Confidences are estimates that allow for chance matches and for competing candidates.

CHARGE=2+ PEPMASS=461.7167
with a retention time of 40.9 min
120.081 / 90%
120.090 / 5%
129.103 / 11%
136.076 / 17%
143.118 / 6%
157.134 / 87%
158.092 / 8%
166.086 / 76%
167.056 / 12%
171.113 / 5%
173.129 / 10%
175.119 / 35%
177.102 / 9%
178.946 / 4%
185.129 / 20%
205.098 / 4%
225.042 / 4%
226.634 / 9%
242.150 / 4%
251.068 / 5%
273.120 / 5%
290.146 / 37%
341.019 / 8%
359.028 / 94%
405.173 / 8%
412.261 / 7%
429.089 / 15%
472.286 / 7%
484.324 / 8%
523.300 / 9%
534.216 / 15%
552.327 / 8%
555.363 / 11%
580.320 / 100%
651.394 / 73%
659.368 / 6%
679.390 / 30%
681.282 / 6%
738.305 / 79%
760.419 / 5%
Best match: ALGFEDDR
P(correct): 99%
Other candidates: nothing close
Share of listed intensity explained: 44% | Backbone bonds with an ion: 6 of 7 | Precursor neutral mass: 921.419 Da
Peak labels: 120.081 is Imm-F, 157.134 is a2, 738.305 is y6, 290.146 is y2, 175.119 is y1, 185.129 is b2, 534.216 is y4, 177.102 is internal GF-CO, 405.173 is y3, 158.092 is y1-NH3, 681.282 is y5, 143.118 is internal LG-CO, 171.113 is internal LG, 273.120 is y2-NH3, 242.150 is b3, 205.098 is internal GF

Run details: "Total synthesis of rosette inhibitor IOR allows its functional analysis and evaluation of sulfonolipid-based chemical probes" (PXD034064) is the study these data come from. Cleaved with trypsin.